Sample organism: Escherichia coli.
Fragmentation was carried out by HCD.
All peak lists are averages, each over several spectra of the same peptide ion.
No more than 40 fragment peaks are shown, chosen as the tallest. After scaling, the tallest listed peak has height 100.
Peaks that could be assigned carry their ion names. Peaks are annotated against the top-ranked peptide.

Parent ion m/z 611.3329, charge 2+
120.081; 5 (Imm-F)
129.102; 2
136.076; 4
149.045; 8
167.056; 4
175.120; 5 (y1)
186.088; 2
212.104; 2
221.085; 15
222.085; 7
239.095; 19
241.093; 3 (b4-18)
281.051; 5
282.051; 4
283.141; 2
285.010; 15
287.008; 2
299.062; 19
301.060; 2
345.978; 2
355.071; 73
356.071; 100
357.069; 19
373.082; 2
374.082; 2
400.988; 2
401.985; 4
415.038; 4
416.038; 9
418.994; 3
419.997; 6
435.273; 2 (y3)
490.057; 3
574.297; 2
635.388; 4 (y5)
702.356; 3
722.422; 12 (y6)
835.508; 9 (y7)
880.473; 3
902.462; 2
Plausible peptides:
1. GGSGQLSSIFIR | probable, 90%
Formula: C53H88N16O17; Monoisotopic mass: 1220.6513 Da; Taxon: Escherichia coli